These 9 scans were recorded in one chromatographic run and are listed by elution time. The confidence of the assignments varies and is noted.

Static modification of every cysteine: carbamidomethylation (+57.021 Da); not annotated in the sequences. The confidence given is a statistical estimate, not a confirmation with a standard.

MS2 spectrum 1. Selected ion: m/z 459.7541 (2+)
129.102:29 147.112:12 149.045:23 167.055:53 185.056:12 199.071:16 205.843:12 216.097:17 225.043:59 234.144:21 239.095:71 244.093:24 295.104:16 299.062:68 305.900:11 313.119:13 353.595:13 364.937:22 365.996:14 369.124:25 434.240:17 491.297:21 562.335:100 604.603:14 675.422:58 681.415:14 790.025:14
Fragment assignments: {"147.112": "y1 +K", "491.297": "y4 +STR", "562.335": "y5 +A", "675.422": "y6 +L", "244.093": "b2 +NE", "129.102": "y1-H2O", "216.097": "a2"}
Sequence: NELASTRK
Reliability: 80%

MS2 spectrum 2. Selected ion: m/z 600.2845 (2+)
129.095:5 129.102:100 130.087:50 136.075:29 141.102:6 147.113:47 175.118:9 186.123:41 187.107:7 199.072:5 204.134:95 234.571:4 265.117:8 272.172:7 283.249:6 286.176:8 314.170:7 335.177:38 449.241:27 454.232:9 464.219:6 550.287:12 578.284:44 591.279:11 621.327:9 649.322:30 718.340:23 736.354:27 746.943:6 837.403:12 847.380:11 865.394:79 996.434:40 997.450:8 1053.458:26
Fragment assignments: nothing assigned
Sequence: none found

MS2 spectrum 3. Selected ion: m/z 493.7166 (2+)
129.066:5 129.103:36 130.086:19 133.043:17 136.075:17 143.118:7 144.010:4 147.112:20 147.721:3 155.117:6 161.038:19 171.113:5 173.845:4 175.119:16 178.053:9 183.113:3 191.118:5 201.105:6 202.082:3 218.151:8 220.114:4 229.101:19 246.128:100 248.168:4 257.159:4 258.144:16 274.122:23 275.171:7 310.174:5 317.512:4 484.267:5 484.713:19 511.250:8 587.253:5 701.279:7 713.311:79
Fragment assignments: {"147.112": "y1 +K", "310.174": "y2 +Y", "511.250": "y4 +NS", "713.311": "y6 +SD", "274.122": "b2 +CI", "129.103": "y1-H2O", "130.086": "y1-NH3", "133.043": "a1", "246.128": "a2", "484.713": "prec-H2O^2+", "202.082": "int. NS", "136.075": "Y immonium"}
Sequence: CISDNSYK
Reliability: 75%

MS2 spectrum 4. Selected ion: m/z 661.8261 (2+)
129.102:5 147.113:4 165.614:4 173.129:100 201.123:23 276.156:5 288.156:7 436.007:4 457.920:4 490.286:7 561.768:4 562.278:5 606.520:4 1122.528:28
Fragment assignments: {"147.113": "y1 +K", "276.156": "y2 +E", "490.286": "y4 +TL", "1122.528": "y10", "561.768": "y10^2+", "201.123": "b2 +SI", "288.156": "b3 +S", "129.102": "y1-H2O", "173.129": "a2"}
Sequence: SISSSNQETLEK
Reliability: 85%
Intensity explained: 90% | Protein match: PH domain-containing rcdII (rcdII, Q54Q72)

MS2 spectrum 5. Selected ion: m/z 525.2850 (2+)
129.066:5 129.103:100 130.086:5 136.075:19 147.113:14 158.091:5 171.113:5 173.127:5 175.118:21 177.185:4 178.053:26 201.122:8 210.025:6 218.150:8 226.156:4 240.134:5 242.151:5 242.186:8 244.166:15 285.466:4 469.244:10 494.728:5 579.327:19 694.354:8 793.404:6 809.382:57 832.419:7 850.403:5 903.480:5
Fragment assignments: {"147.113": "y1 +K", "218.150": "y2 +A", "793.404": "y7", "832.419": "b7", "129.103": "y1-H2O", "130.086": "y1-NH3", "201.122": "y2-NH3", "240.134": "b2-NH3"}
Sequence: KQFADLEAK
Reliability: 80%

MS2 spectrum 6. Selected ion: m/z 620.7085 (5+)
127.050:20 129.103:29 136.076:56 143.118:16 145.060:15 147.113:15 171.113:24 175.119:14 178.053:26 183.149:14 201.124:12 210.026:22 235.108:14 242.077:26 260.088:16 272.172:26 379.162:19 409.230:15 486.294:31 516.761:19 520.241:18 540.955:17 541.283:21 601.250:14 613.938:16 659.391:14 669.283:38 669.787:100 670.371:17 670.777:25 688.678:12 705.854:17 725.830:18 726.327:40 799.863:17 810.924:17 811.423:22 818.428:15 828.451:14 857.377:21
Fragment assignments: nothing assigned
Sequence: no reliable match

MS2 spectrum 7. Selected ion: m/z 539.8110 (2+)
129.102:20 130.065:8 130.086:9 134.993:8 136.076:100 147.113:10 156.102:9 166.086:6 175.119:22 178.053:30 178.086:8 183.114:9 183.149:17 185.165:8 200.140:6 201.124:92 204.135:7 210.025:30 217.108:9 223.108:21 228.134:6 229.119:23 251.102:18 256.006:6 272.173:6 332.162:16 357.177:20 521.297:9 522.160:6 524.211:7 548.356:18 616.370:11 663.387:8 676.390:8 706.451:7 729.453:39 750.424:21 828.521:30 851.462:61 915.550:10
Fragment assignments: {"147.113": "y1 +K", "616.370": "y5", "729.453": "y6 +L", "828.521": "y7 +V", "915.550": "y8 +S", "251.102": "b2 +YS", "129.102": "y1-H2O", "130.086": "y1-NH3", "332.162": "b3-H2O", "223.108": "a2", "357.177": "int. LEN", "136.076": "Y immonium"}
Sequence: YSVLENLLK
Reliability: 95%
Intensity explained: 40% | Protein match: Uncharacterized protein (DDB_G0273421, Q557I9)

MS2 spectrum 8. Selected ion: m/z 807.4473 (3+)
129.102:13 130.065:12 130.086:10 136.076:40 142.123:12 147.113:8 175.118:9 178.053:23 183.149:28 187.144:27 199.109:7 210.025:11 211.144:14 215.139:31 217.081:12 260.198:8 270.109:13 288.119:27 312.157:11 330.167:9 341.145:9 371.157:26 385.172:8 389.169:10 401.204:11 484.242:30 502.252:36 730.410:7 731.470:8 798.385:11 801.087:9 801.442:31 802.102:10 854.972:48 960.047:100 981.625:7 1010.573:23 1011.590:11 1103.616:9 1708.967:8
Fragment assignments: {"147.113": "y1 +K", "260.198": "y2 +L", "187.144": "y3^2+ +L", "731.470": "y7", "981.625": "y9 +HI", "1708.967": "y16", "854.972": "y16^2+", "960.047": "y18^2+ +PL", "1010.573": "y19^2+ +T", "1103.616": "y21^2+ +DA", "215.139": "b2 +IT", "330.167": "b3 +D", "401.204": "b4 +A", "502.252": "b5 +T", "129.102": "y1-H2O", "130.086": "y1-NH3", "312.157": "b3-H2O", "484.242": "b5-H2O", "801.442": "prec-H2O^3+", "183.149": "int. PL-CO", "199.109": "int. TP", "211.144": "int. PL", "217.081": "int. TD", "270.109": "int. TDA-H2O", "288.119": "int. TDA", "385.172": "int. DATP", "389.169": "int. TDAT"}
Sequence: ITDATPLPDTAETIHISSLALLK
Reliability: 90%
Intensity explained: 74% | Protein match: 26S proteasome non-ATPase regulatory subunit 14 (psmD14, Q86IJ1)

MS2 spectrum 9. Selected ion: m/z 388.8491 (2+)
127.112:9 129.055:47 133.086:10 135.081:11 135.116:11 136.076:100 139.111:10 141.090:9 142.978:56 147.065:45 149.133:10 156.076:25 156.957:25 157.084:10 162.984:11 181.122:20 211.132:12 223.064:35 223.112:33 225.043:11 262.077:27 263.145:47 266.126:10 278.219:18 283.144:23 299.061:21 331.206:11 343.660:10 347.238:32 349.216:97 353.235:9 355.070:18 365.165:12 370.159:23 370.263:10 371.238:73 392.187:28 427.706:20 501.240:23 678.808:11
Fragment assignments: nothing assigned
Sequence: unassigned

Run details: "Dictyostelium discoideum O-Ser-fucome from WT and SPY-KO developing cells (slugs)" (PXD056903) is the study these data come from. This sample is of Dictyostelium discoideum origin. O-fucosylated proteins of Dictyostelium discoideum slugs were captured by immunoprecipitation with anti-O-Ser-fucose antibodies. Wild-type AX3 was compared with a spy knockout lacking the O-fucosyltransferase, using three biological replicates with three technical replicates each. The digest was prepared with trypsin. MS/MS on Q Exactive Plus, fragmentation by HCD.